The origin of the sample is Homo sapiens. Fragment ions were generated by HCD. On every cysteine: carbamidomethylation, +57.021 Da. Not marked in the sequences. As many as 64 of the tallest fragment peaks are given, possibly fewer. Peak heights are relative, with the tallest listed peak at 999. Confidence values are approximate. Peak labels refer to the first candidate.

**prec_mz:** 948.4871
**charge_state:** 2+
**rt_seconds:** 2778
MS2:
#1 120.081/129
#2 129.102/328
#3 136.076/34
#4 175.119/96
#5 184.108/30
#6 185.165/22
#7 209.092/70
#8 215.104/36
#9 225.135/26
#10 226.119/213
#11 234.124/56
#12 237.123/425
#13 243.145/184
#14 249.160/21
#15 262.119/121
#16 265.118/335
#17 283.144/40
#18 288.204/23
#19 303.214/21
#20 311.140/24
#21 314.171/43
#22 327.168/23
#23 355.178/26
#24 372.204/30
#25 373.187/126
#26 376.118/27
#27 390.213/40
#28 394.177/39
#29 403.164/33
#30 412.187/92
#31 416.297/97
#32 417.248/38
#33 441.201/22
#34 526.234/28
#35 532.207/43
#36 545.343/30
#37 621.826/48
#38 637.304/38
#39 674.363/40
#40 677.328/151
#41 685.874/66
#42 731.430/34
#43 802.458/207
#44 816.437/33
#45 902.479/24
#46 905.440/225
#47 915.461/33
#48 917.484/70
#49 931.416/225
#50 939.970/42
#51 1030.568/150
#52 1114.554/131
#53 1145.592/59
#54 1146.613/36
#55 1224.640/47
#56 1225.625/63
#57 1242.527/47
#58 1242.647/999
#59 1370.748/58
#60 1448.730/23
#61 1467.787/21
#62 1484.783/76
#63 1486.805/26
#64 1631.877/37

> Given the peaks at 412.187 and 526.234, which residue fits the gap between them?
The observed gap, 114.047, agrees with the residue mass of asparagine (N), 114.043.

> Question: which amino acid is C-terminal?
Lysine, K.

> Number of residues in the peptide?
Number of residues: 15.

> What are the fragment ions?
303.214 is y2 +RK, 416.297 is y3 +L, 545.343 is y4 +E, 731.430 is y5 +W, 802.458 is y6 +A, 917.484 is y7 +D, 1030.568 is y8 +I, 1145.592 is y9 +D, 1242.647 is y10 +P, 621.826 is y10^2+, 1370.748 is y11 +K, 685.874 is y11^2+, 1484.783 is y12 +N, 816.437 is y13^2+ +F, 265.118 is b2 +TY, 412.187 is b3 +F, 526.234 is b4 +N, 129.102 is y1-H2O, 1224.640 is y10-H2O, 1225.625 is y10-NH3, 394.177 is b3-H2O, 637.304 is b5-NH3, 237.123 is a2, 939.970 is parent-NH3^2+, 234.124 is internal-FN-CO, 243.145 is internal-NK, 262.119 is internal-FN, 283.144 is internal-YF-CO, 311.140 is internal-YF, 390.213 is internal-FNK, 441.201 is internal-PDID, 120.081 is imm F, 136.076 is imm Y

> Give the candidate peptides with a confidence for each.
TYFNKPDIDAWELRK, 99%

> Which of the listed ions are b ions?
b2, b3 and b4.